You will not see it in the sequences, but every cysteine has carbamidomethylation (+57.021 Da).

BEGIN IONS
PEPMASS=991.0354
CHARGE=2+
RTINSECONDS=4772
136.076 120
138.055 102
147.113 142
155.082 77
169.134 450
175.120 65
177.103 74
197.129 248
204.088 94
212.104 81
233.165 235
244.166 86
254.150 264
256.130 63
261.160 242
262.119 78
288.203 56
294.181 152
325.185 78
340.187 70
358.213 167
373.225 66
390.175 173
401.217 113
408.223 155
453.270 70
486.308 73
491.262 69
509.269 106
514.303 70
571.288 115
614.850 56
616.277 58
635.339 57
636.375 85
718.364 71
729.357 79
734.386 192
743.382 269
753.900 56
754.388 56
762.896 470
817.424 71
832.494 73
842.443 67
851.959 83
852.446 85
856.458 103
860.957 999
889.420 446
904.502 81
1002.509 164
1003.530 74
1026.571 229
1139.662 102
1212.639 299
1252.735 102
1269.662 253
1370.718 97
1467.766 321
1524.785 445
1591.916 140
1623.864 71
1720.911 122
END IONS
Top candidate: FLPVGPTGPLLGNFYNFK (confidence 0.99)
Calculated mass: 1980.0509 Da
Bond coverage: 14 of 17
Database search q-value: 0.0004
Protein: Uncharacterized protein (PSYICH_LOCUS7294, A0A9P0CSV4)
Taxon: Psylliodes chrysocephalus
Peak labels:
m/z 147.113: y1+ +K
m/z 294.181: y2+ +F
m/z 408.223: y3+ +N
m/z 571.288: y4+ +Y
m/z 718.364: y5+ +F
m/z 889.420: y7+ +GN
m/z 1002.509: y8+ +L
m/z 1212.639: y10+ +PL
m/z 1269.662: y11+ +G
m/z 635.339: y11++
m/z 1370.718: y12+ +T
m/z 1467.766: y13+ +P
m/z 734.386: y13++
m/z 1524.785: y14+ +G
m/z 762.896: y14++
m/z 1623.864: y15+ +V
m/z 1720.911: y16+ +P
m/z 860.957: y16++
m/z 261.160: b2+ +FL
m/z 358.213: b3+ +P
m/z 514.303: b5+ +VG
m/z 754.388: y14-NH3++
m/z 851.959: y16-H2O++
m/z 852.446: y16-NH3++
m/z 233.165: a2+
m/z 486.308: a5+
m/z 155.082: int GP
m/z 169.134: int PV-CO
m/z 197.129: int PV
m/z 254.150: int PVG
m/z 256.130: int GPT
m/z 262.119: int NF
m/z 509.269: int PVGPTG
m/z 136.076: immonium Y

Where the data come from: The sample was taken from Psylliodes chrysocephalus. Conditions of this sample: material: whole body, adult females (pool of 4). The digesting enzyme was trypsin. Spectra from Q Exactive, fragmentation method HCD.